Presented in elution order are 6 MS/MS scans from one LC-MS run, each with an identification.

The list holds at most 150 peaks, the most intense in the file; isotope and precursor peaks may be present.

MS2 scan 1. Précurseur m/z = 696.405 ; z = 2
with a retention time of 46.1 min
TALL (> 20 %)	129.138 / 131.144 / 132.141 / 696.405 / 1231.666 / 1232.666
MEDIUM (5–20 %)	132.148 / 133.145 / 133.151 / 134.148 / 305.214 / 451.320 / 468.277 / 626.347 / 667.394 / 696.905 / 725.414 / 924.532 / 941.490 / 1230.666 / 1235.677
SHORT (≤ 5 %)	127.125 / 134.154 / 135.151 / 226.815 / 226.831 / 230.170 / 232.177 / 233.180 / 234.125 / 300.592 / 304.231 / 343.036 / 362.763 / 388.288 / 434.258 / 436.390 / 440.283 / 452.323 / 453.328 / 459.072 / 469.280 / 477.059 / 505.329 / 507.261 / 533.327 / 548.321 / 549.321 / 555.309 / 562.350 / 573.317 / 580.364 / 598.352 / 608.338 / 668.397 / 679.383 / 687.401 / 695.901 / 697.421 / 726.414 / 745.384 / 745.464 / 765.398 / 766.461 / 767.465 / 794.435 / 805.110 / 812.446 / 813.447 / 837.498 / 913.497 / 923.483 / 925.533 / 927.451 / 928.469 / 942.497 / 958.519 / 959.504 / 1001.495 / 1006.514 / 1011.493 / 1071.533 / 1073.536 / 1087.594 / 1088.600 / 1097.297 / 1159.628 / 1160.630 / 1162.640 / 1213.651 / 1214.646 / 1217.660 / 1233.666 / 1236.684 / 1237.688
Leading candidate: (tmtpro)-YSAVSEK(tmtpro), probability 0.99
Peak annotations: 451.320 [y1] | 580.364 [y2] | 667.394 [y3] | 766.461 [y4] | 837.498 [y5] | 924.532 [y6] | 468.277 [b1] | 555.309 [b2] | 626.347 [b3] | 725.414 [b4] | 812.446 [b5] | 941.490 [b6] | 562.350 [y2-H2O] | 608.338 [b3-H2O] | 794.435 [b5-H2O] | 923.483 [b6-H2O] | 440.283 [a1] | 598.352 [a3] | 697.421 [a4] | 913.497 [a6] | 687.401 [precursor-H2O++] | 696.405 [precursor++] | 305.214 [whole tag] | 127.125 [reporter] | 129.138 [reporter] | 131.144 [reporter] | 132.141 [reporter] | 132.148 [reporter] | 133.145 [reporter] | 133.151 [reporter] | 134.148 [reporter] | 134.154 [reporter] | 135.151 [reporter] | 452.323 [y1 isotope] | 469.280 [b1 isotope] | 668.397 [y3 isotope] | 696.905 [precursor++ isotope] | 726.414 [b4 isotope] | 767.465 [y4 isotope] | 813.447 [b5 isotope] | 925.533 [y6 isotope] | 942.497 [b6 isotope]

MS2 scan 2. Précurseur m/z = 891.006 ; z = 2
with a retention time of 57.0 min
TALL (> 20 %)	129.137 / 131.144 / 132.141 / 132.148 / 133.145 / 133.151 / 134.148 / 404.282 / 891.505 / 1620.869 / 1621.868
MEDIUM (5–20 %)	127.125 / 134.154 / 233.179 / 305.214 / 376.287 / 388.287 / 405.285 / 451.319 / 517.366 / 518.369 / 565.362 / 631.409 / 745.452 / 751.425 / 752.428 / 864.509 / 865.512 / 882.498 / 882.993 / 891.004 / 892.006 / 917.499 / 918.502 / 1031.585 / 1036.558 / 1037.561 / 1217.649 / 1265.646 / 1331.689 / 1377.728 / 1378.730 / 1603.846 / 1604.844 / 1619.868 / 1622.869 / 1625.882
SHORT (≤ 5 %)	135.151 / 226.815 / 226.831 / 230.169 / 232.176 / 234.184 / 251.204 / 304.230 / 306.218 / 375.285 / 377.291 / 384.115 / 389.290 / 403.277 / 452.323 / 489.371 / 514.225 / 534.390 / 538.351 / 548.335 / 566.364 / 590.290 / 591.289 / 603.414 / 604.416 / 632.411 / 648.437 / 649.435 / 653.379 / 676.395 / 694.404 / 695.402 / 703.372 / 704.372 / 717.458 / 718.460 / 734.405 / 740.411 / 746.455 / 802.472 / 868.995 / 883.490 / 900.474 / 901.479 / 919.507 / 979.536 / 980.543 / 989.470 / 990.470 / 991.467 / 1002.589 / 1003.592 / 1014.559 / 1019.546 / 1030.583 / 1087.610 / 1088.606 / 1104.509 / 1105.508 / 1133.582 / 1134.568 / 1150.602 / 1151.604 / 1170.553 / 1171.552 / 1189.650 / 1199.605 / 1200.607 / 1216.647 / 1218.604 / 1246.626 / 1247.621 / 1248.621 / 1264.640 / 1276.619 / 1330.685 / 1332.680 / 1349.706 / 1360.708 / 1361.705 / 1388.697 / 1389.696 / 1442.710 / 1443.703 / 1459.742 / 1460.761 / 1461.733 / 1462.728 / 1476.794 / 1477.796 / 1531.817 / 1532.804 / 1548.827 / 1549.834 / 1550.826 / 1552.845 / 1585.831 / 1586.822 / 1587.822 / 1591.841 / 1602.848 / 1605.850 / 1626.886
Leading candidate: (tmtpro)-VLNNGDLGENK(tmtpro), probability 0.99
Peak annotations: 451.319 [y1] | 565.362 [y2] | 694.404 [y3] | 751.425 [y4] | 864.509 [y5] | 979.536 [y6] | 1036.558 [y7] | 1150.602 [y8] | 1264.640 [y9] | 1377.728 [y10] | 404.282 [b1] | 517.366 [b2] | 631.409 [b3] | 745.452 [b4] | 802.472 [b5] | 917.499 [b6] | 1030.583 [b7] | 1087.610 [b8] | 1216.647 [b9] | 1330.685 [b10] | 548.335 [y2-NH3] | 676.395 [y3-H2O] | 734.405 [y4-NH3] | 1133.582 [y8-NH3] | 1246.626 [y9-H2O] | 1247.621 [y9-NH3] | 1360.708 [y10-NH3] | 900.474 [b6-NH3] | 376.287 [a1] | 489.371 [a2] | 603.414 [a3] | 717.458 [a4] | 1002.589 [a7] | 882.498 [precursor-NH3++] | 891.004 [precursor++] | 305.214 [whole tag] | 127.125 [reporter] | 129.137 [reporter] | 131.144 [reporter] | 132.141 [reporter] | 132.148 [reporter] | 133.145 [reporter] | 133.151 [reporter] | 134.148 [reporter] | 134.154 [reporter] | 135.151 [reporter] | 306.218 [whole tag isotope] | 377.291 [a1 isotope] | 405.285 [b1 isotope] | 452.323 [y1 isotope] | 518.369 [b2 isotope] | 566.364 [y2 isotope] | 604.416 [a3 isotope] | 632.411 [b3 isotope] | 695.402 [y3 isotope] | 718.460 [a4 isotope] | 746.455 [b4 isotope] | 752.428 [y4 isotope] | 865.512 [y5 isotope] | 901.479 [b6-NH3 isotope] | 918.502 [b6 isotope] | 919.507 [b6 2nd isotope] | 980.543 [y6 isotope] | 1003.592 [a7 isotope] | 1031.585 [b7 isotope] | 1037.561 [y7 isotope] | 1151.604 [y8 isotope] | 1248.621 [y9-NH3 isotope]

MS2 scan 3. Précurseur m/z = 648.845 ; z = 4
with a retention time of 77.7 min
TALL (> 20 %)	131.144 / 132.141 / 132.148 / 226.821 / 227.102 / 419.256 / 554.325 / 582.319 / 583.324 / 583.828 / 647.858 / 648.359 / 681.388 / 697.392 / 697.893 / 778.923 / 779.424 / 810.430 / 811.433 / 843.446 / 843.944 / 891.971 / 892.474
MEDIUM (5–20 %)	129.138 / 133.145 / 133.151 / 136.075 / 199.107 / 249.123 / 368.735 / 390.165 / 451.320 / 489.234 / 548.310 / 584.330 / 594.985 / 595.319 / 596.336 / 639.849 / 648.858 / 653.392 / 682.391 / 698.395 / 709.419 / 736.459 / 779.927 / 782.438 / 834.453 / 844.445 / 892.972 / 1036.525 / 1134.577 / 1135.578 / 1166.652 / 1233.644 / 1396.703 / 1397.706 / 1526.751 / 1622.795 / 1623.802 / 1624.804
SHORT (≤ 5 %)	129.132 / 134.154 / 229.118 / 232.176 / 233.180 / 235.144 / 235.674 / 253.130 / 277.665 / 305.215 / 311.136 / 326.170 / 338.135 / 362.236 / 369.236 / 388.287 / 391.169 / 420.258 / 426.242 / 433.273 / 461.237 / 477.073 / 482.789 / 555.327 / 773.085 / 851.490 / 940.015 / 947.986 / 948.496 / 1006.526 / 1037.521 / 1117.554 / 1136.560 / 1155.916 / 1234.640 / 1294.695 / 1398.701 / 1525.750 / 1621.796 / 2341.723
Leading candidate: (tmtpro)-GGYVEPEYVQAMLDREK(tmtpro), probability 0.99
Peak annotations: 451.320 [y1] | 736.459 [y3] | 368.735 [y3++] | 851.490 [y4] | 482.789 [y5++] | 548.310 [y6++] | 1166.652 [y7] | 583.828 [y7++] | 697.392 [y9++] | 778.923 [y10++] | 843.446 [y11++] | 891.971 [y12++] | 594.985 [y12+++] | 362.236 [b1] | 419.256 [b2] | 582.319 [b3] | 681.388 [b4] | 810.430 [b5] | 1036.525 [b7] | 947.986 [y13-NH3++] | 554.325 [a3] | 653.392 [a4] | 782.438 [a5] | 199.107 [EP-CO internal] | 227.102 [EP internal] | 229.118 [VE internal] | 326.170 [VEP internal] | 390.165 [PEY internal] | 489.234 [YVEP internal] | 136.075 [Y immonium] | 305.215 [whole tag] | 129.132 [reporter] | 129.138 [reporter] | 131.144 [reporter] | 132.141 [reporter] | 132.148 [reporter] | 133.145 [reporter] | 133.151 [reporter] | 134.154 [reporter] | 369.236 [y3++ isotope] | 391.169 [PEY internal isotope] | 420.258 [b2 isotope] | 555.327 [a3 isotope] | 583.324 [b3 isotope] | 584.330 [y7++ isotope] | 595.319 [y12+++ isotope] | 682.391 [b4 isotope] | 697.893 [y9++ isotope] | 698.395 [y9++ 2nd isotope] | 779.424 [y10++ isotope] | 779.927 [y10++ 2nd isotope] | 811.433 [b5 isotope] | 843.944 [y11++ isotope] | 844.445 [y11++ 2nd isotope] | 892.474 [y12++ isotope] | 892.972 [y12++ 2nd isotope] | 1037.521 [b7 isotope]

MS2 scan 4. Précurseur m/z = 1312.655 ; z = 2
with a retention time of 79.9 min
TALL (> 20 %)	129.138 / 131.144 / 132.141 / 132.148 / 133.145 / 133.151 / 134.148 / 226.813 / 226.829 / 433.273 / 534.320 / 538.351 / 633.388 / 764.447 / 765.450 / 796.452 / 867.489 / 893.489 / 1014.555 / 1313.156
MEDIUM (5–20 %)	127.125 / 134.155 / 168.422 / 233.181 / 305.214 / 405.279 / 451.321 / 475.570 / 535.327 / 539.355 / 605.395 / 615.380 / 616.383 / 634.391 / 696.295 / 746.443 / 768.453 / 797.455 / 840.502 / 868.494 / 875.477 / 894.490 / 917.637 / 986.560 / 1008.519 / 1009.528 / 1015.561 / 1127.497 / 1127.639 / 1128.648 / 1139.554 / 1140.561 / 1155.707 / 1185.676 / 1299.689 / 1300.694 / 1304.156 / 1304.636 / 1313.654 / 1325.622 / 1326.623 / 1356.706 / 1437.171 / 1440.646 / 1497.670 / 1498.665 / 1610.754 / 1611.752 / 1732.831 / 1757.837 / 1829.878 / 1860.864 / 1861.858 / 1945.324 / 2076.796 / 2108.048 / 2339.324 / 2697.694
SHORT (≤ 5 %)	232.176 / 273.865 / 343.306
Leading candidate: (tmtpro)-QTVYAFLGDGEMDEPESK(tmtpro), probability 0.99
Peak annotations: 451.321 [y1] | 538.351 [y2] | 764.447 [y4] | 893.489 [y5] | 1008.519 [y6] | 1139.554 [y7] | 1325.622 [y9] | 1440.646 [y10] | 1497.670 [y11] | 1610.754 [y12] | 433.273 [b1] | 534.320 [b2] | 633.388 [b3] | 796.452 [b4] | 867.489 [b5] | 1014.555 [b6] | 1127.639 [b7] | 1299.689 [b9] | 1356.706 [b10] | 1860.864 [b14] | 746.443 [y4-H2O] | 875.477 [y5-H2O] | 615.380 [b3-H2O] | 405.279 [a1] | 605.395 [a3] | 768.453 [a4] | 986.560 [a6] | 305.214 [whole tag] | 127.125 [reporter] | 129.138 [reporter] | 131.144 [reporter] | 132.141 [reporter] | 132.148 [reporter] | 133.145 [reporter] | 133.151 [reporter] | 134.148 [reporter] | 134.155 [reporter] | 535.327 [b2 isotope] | 539.355 [y2 isotope] | 616.383 [b3-H2O isotope] | 634.391 [b3 isotope] | 765.450 [y4 isotope] | 797.455 [b4 isotope] | 868.494 [b5 isotope] | 894.490 [y5 isotope] | 1009.528 [y6 isotope] | 1015.561 [b6 isotope] | 1128.648 [b7 isotope] | 1140.561 [y7 isotope] | 1300.694 [b9 isotope] | 1326.623 [y9 isotope] | 1498.665 [y11 isotope] | 1611.752 [y12 isotope] | 1861.858 [b14 isotope]

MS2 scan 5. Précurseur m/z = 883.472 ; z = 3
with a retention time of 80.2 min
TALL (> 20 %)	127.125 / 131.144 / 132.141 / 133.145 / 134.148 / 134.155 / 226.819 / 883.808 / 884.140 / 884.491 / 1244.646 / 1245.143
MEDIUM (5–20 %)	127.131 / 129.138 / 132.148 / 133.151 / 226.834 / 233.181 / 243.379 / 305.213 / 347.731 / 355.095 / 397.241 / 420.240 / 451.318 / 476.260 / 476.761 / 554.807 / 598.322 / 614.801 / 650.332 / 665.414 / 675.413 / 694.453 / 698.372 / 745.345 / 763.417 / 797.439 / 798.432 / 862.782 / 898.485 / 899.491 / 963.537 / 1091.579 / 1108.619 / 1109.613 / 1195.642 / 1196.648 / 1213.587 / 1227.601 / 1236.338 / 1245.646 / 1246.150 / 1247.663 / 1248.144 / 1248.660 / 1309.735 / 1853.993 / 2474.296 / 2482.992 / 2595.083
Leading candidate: (tmtpro)-YETVTAEELLSPMADK(tmtpro)SR, probability 0.90
Peak annotations: 694.453 [y3] | 347.731 [y3++] | 1108.619 [y7] | 554.807 [y7++] | 1195.642 [y8] | 598.322 [y8++] | 698.372 [b3] | 797.439 [b4] | 898.485 [b5] | 1227.601 [b8] | 2474.296 [b17] | 1091.579 [y7-NH3] | 305.213 [whole tag] | 127.125 [reporter] | 127.131 [reporter] | 129.138 [reporter] | 131.144 [reporter] | 132.141 [reporter] | 132.148 [reporter] | 133.145 [reporter] | 133.151 [reporter] | 134.148 [reporter] | 134.155 [reporter] | 899.491 [b5 isotope] | 1196.648 [y8 isotope]

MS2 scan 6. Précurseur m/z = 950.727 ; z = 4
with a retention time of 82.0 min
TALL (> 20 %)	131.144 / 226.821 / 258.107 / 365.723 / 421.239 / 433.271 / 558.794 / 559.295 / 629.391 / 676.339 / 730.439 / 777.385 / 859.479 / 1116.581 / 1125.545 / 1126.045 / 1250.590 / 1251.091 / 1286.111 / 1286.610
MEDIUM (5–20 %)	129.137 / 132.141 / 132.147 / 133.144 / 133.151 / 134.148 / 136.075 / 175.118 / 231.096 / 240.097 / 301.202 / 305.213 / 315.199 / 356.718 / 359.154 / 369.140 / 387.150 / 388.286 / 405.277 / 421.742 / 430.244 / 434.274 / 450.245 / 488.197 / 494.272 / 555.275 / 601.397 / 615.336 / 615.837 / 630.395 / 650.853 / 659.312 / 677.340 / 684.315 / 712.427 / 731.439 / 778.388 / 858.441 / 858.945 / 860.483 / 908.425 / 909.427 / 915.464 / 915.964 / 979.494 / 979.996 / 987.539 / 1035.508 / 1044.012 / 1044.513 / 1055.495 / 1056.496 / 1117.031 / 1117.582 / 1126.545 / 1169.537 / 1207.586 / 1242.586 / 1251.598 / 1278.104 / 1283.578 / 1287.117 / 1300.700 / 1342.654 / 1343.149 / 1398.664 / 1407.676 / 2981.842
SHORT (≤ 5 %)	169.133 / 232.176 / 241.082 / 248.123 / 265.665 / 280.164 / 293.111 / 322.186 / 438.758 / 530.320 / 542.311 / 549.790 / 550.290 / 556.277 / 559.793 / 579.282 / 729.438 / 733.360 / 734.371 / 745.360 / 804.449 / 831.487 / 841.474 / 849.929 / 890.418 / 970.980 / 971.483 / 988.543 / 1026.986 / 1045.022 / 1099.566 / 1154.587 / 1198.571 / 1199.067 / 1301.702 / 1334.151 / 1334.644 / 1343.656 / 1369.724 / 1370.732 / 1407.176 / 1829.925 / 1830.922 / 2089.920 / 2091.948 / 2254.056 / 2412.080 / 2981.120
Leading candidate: (tmtpro)-QPVTEQEIASYYEQNK(tmtpro)NNFMTPEQFR, probability 0.99
Peak annotations: 175.118 [y1] | 322.186 [y2] | 450.245 [y3] | 579.282 [y4] | 676.339 [y5] | 777.385 [y6] | 908.425 [y7] | 1055.495 [y8] | 1169.537 [y9] | 1283.578 [y10] | 858.441 [y11++] | 1829.925 [y12] | 915.464 [y12++] | 979.494 [y13++] | 1044.012 [y14++] | 1125.545 [y15++] | 1250.590 [y17++] | 1286.111 [y18++] | 1342.654 [y19++] | 1407.176 [y20++] | 433.271 [b1] | 530.320 [b2] | 629.391 [b3] | 730.439 [b4] | 859.479 [b5] | 987.539 [b6] | 1116.581 [b7] | 1300.700 [b9] | 659.312 [y5-NH3] | 890.418 [y7-H2O] | 849.929 [y11-NH3++] | 970.980 [y13-NH3++] | 1035.508 [y14-NH3++] | 1117.031 [y15-NH3++] | 1198.571 [y16-NH3++] | 1334.151 [y19-NH3++] | 1398.664 [y20-NH3++] | 712.427 [b4-H2O] | 841.474 [b5-H2O] | 1369.724 [b10-H2O] | 405.277 [a1] | 601.397 [a3] | 831.487 [a5] | 231.096 [TE internal] | 240.097 [EQ-H2O internal] | 258.107 [EQ internal] | 293.111 [YE internal] | 359.154 [TEQ internal] | 369.140 [EQE-H2O internal] | 387.150 [EQE internal] | 488.197 [TEQE internal] | 555.275 [PVTEQ internal] | 684.315 [PVTEQE internal] | 804.449 [EQNK(tmtpro) internal] | 136.075 [Y immonium] | 305.213 [whole tag] | 129.137 [reporter] | 131.144 [reporter] | 132.141 [reporter] | 132.147 [reporter] | 133.144 [reporter] | 133.151 [reporter] | 134.148 [reporter] | 434.274 [b1 isotope] | 556.277 [PVTEQ internal isotope] | 630.395 [b3 isotope] | 677.340 [y5 isotope] | 731.439 [b4 isotope] | 778.388 [y6 isotope] | 858.945 [y11++ isotope] | 860.483 [b5 isotope] | 909.427 [y7 isotope] | 915.964 [y12++ isotope] | 971.483 [y13-NH3++ isotope] | 979.996 [y13++ isotope] | 988.543 [b6 isotope] | 1044.513 [y14++ isotope] | 1045.022 [y14++ 2nd isotope] | 1056.496 [y8 isotope] | 1117.582 [b7 isotope] | 1126.045 [y15++ isotope] | 1126.545 [y15++ 2nd isotope] | 1199.067 [y16-NH3++ isotope] | 1251.091 [y17++ isotope] | 1251.598 [y17++ 2nd isotope] | 1286.610 [y18++ isotope] | 1287.117 [y18++ 2nd isotope] | 1301.702 [b9 isotope] | 1334.644 [y19-NH3++ isotope] | 1343.149 [y19++ isotope] | 1343.656 [y19++ 2nd isotope] | 1370.732 [b10-H2O isotope] | 1407.676 [y20++ isotope] | 1830.922 [y12 isotope]

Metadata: enzyme=trypsin. Recorded on Orbitrap Fusion Lumos.